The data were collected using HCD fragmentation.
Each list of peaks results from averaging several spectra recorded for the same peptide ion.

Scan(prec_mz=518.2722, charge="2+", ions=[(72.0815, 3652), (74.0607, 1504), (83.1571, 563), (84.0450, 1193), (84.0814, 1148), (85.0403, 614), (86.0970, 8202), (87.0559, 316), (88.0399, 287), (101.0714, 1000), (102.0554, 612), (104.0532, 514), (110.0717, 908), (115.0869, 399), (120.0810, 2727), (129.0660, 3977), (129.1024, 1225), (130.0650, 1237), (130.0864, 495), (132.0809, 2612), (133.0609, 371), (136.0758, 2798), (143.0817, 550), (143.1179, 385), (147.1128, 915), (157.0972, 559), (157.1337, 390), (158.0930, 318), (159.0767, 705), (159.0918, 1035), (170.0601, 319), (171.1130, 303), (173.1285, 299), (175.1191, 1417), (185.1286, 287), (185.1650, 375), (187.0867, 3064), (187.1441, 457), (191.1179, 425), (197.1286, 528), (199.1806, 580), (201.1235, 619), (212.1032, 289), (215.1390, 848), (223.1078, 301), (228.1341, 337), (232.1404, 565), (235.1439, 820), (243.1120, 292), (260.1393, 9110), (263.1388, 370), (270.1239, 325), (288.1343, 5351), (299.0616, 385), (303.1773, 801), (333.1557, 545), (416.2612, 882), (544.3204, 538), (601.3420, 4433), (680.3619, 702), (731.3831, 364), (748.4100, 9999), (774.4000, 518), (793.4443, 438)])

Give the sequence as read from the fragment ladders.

The precursor at m/z 518.2722 with charge 2+ has a neutral mass of 1034.530 Da.

y series, read from the C-terminus, beginning at water plus a proton (19.018):
y1 175.1191: +156.1013 = R
y2 232.1404: +57.0213 = G
y3 303.1773: +71.0369 = A
y4 416.2612: +113.0839 = L/I
y5 544.3204: +128.0592 = Q
y6 601.3420: +57.0216 = G
y7 748.4100: +147.0680 = F
From: last y ion; to: whole peptide (MH+); difference: 287.13 = a gap (could be M + R, or T + W, in either order)

Putting the steps together: <gap 287.13>FGQLAGR. This is not a full sequence. L = Leu or Ile.

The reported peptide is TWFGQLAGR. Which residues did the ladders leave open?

The gap of 287.13 is TW, calculated 287.127.
The whole peptide comes to 1034.530 Da, against 1034.530 measured.

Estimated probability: 0.99
Peak labels:
- 175.12: y1
- 232.14: y2
- 303.18: y3
- 416.26: y4
- 544.32: y5
- 601.34: y6
- 748.41: y7
- 288.13: b2
- 158.09: y1-NH3
- 731.38: y7-NH3
- 270.12: b2-H2O
- 74.06: a1
- 260.14: a2
- 129.07: AG internal
- 157.13: LA-CO internal
- 185.13: LA internal
- 333.16: FGQ internal
- 84.05: imm Q-NH3
- 86.10: imm L/I
- 101.07: imm Q
- 120.08: imm F
- 159.09: imm W